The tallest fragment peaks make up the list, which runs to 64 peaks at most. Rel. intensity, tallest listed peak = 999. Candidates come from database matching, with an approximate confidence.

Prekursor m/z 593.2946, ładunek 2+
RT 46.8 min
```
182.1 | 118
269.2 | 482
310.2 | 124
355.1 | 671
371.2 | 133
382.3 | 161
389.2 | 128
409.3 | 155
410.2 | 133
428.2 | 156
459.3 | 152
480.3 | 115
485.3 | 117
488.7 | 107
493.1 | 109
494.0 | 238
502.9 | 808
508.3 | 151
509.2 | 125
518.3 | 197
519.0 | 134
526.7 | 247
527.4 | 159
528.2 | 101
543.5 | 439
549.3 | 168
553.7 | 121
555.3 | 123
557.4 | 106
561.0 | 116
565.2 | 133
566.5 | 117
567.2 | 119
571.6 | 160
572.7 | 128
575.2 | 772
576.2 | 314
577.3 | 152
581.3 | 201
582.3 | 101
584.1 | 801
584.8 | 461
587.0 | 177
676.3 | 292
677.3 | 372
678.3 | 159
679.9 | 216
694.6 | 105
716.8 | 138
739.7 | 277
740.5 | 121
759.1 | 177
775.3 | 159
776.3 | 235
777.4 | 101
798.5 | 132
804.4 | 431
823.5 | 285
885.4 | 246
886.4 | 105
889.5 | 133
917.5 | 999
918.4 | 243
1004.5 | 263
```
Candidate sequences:
1. SNVKM[+15.9949]DILSY (99%)
Mods: oxidation on M5 | Chemical formula: C51H84N12O18S | Error: -0.1 ppm | Intensity explained: 32% | Backbone bonds with an ion: 4 of 9 | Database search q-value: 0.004 | From protein: Glutathione peroxidase 3 (GPX3, P22352) | Neutral mass: 1184.575 Da | Stretches of unproven order: S1-V3, K4-I7
Fragment annotation:
```
182.1 | 118 <y1>
269.2 | 482 <y2>
310.2 | 124 <?>
355.1 | 671 <?>
371.2 | 133 <?>
382.3 | 161 <y3>
389.2 | 128 <?>
409.3 | 155 <?>
410.2 | 133 <?>
428.2 | 156 <?>
459.3 | 152 <?>
480.3 | 115 <?>
485.3 | 117 <?>
488.7 | 107 <?>
493.1 | 109 <?>
494.0 | 238 <?>
502.9 | 808 <b9^2>
508.3 | 151 <?>
509.2 | 125 <?>
518.3 | 197 <?>
519.0 | 134 <?>
526.7 | 247 <?>
527.4 | 159 <?>
528.2 | 101 <?>
543.5 | 439 <?>
549.3 | 168 <?>
553.7 | 121 <?>
555.3 | 123 <?>
557.4 | 106 <?>
561.0 | 116 <?>
565.2 | 133 <?>
566.5 | 117 <?>
567.2 | 119 <?>
571.6 | 160 <?>
572.7 | 128 <?>
575.2 | 772 <?>
576.2 | 314 <?>
577.3 | 152 <?>
581.3 | 201 <?>
582.3 | 101 <?>
584.1 | 801 <prec-H2O^2>
584.8 | 461 <?>
587.0 | 177 <?>
676.3 | 292 <?>
677.3 | 372 <?>
678.3 | 159 <?>
679.9 | 216 <?>
694.6 | 105 <?>
716.8 | 138 <?>
739.7 | 277 <?>
740.5 | 121 <?>
759.1 | 177 <?>
775.3 | 159 <?>
776.3 | 235 <?>
777.4 | 101 <?>
798.5 | 132 <?>
804.4 | 431 <b7>
823.5 | 285 <?>
885.4 | 246 <y7>
886.4 | 105 <y7 iso1>
889.5 | 133 <a8>
917.5 | 999 <b8>
918.4 | 243 <b8 iso1>
1004.5 | 263 <b9>
```

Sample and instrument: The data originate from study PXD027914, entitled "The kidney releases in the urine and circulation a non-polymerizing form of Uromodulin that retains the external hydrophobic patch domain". In terms of species, the sample is from Homo sapiens. Sample conditions: method: Orbitrap Fusion Lumos, chymotrypsin digest, CID. Enzyme used for proteolysis: chymotrypsin. Fragmentation mode: CID. MS2 resolution: low (0.5 m/z tolerance).